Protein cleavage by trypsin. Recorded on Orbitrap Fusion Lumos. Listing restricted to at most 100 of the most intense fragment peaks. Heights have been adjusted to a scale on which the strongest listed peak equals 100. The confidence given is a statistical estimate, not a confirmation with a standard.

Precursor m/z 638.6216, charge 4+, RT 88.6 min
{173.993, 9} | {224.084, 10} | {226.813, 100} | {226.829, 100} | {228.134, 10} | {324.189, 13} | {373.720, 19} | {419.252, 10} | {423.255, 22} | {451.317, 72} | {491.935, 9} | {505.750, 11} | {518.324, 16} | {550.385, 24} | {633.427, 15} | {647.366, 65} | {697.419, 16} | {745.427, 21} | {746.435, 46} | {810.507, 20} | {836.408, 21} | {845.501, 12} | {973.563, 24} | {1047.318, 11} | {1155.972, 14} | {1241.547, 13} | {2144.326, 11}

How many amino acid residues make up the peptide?
17 residues.

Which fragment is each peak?
228.134 internal-VQ; 419.252 b1; 451.317 y1; 518.324 b2; 550.385 y2; 633.427 y3-CH4SO; 647.366 b3; 697.419 y3; 746.435 b4; 810.507 y4; 845.501 b5; 973.563 b6

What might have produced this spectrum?
(tmtpro)-NVEVVQIIAEENVLM(ox)VK(tmtpro) 99%

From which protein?
Large ribosomal subunit protein uL3 (rplC, Q6MJ15), residues 188 to 204.

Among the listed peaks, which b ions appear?
b1, b2, b3, b4, b5 and b6.

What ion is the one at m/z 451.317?
You are looking at y1 at m/z 451.317, which corresponds to the last residue (K), charge 1+.